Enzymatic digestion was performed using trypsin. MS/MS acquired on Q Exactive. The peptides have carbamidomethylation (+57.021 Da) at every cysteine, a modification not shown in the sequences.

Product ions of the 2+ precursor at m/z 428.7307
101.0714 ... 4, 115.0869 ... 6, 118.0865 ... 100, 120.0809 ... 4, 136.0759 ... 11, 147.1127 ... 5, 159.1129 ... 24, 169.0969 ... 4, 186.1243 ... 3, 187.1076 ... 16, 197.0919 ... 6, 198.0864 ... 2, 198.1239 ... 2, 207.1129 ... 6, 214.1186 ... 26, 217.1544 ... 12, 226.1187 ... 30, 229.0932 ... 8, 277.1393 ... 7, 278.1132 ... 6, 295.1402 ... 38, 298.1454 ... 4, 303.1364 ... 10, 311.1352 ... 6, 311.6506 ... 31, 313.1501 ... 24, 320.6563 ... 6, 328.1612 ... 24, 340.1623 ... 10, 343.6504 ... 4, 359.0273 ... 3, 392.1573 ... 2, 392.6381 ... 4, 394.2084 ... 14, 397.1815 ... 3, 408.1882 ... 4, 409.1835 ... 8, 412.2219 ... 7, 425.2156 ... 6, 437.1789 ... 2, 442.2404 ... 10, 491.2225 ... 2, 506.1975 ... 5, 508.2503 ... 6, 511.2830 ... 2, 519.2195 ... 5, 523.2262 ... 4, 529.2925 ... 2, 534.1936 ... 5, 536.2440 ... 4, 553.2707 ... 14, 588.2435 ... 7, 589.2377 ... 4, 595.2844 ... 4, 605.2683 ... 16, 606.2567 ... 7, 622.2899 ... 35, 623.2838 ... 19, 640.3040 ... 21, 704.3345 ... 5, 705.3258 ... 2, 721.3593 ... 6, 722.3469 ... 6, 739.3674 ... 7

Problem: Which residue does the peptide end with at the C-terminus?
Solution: V = valine.

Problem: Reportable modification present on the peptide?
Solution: Nope.

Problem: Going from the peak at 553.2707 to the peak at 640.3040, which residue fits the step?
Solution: Gap of 87.0333 observed, consistent with residue mass 87.0320 for serine (S).

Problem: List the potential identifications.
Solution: VNNPQSVV, 99%

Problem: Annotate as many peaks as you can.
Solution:
  118.0865 y1
  295.1402 internal-PQS-H2O
  622.2899 b6-H2O
  226.1187 internal-PQ
  214.1186 b2
  159.1129 internal-SV-CO
  328.1612 b3
  313.1501 internal-PQS
  640.3040 b6
  623.2838 b6-NH3
  187.1076 internal-SV
  553.2707 b5
  217.1544 y2
  340.1623 internal-NPQ
  229.0932 internal-NN
  412.2219 internal-PQSV
  739.3674 b7
  197.0919 b2-NH3
  721.3593 b7-H2O
  425.2156 b4
  722.3469 b7-NH3
  311.1352 b3-NH3
  408.1882 b4-NH3
  101.0714 immonium Q
  169.0969 internal-SV-H2O
  536.2440 b5-NH3
  186.1243 a2
  529.2925 y5
  198.1239 internal-PQ-CO
  511.2830 y5-H2O

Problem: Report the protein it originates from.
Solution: Angiotensinogen (Agt, P11859), residues 470 to 477.

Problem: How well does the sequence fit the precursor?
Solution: Theory gives m/z 428.7298; the error is then +2.1 ppm.